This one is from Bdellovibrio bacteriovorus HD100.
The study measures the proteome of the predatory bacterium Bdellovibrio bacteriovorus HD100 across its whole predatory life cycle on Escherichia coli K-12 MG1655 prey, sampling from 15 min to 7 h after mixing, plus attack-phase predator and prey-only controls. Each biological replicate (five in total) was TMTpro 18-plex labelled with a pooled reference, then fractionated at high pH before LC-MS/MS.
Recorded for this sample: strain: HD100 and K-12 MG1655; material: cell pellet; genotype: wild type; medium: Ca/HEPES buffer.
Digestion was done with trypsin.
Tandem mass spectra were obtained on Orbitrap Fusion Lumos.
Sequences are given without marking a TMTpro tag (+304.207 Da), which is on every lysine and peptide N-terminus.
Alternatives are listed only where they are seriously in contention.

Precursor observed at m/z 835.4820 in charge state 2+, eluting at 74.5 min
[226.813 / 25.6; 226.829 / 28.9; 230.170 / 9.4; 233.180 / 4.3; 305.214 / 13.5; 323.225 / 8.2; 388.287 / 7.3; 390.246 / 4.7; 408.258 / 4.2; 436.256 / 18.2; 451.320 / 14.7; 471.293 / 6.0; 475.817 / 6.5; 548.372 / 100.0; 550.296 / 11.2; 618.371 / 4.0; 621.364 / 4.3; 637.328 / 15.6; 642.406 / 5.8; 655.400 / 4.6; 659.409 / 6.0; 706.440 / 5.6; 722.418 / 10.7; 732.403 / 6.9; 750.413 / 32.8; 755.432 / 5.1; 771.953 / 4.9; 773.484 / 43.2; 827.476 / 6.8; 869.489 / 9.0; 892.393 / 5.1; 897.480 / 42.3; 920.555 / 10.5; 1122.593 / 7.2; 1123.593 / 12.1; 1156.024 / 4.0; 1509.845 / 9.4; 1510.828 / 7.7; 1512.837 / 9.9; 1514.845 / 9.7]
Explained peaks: 451.320 [y1 +K], 548.372 [y2 +P], 773.484 [y4 +PQ], 920.555 [y5 +F], 436.256 [b1 +M], 550.296 [b2 +N], 637.328 [b3 +S], 750.413 [b4 +L], 897.480 [b5 +F], 1122.593 [b7 +PQ], 659.409 [y3-17], 732.403 [b4-18], 408.258 [a1], 722.418 [a4], 869.489 [a5], 305.214 [intact tag]
Peptide matches:
1. MNSLFPQPK (prob. 0.99)
Mods: only the fixed ones
Calculated mass: 1668.9518 Da
Precursor error: -1.4 ppm
Share of listed intensity explained: 63%
Cleavages seen: 7 of 8
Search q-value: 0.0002
Taxon: Bdellovibrio bacteriovorus
Measured neutral mass: 1668.949 Da
Residues whose order the peaks leave open: P6-Q7